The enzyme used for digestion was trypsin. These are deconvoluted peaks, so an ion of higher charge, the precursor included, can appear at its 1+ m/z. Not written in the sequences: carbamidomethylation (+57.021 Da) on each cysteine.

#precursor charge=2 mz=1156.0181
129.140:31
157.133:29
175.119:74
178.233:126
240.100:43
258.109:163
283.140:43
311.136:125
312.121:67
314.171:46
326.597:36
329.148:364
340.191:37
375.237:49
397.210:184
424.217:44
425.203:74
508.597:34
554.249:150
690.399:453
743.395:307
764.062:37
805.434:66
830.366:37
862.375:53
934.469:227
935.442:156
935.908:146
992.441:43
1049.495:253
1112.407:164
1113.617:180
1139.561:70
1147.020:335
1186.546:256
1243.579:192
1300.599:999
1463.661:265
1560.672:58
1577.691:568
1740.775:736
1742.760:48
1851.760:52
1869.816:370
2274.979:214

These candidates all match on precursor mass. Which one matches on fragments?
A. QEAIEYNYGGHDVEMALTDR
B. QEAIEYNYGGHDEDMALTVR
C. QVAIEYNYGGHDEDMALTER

Option: B; peptide: QEAIEYNYGGHDEDMALTVR. b and y ions matched in the spectrum: 12 for A, 15 for B and 1 for C.

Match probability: 99%
Matched peaks:
1300.599  y12
1740.775  y15
1577.691  y14
690.399  y6
1869.816  y16
329.148  b3
1147.020  parent-H2O++
1463.661  y13
1186.546  y10
1049.495  y9
934.469  y8
1243.579  y11
258.109  b2
554.249  b5-NH3
311.136  b3-H2O
175.119  y1
425.203  b4-NH3
312.121  b3-NH3
805.434  y7
1560.672  y14-NH3
862.375  y15-NH3++
375.237  y3
314.171  int(EAI)
424.217  b4-H2O
240.100  b2-H2O
830.366  b7-H2O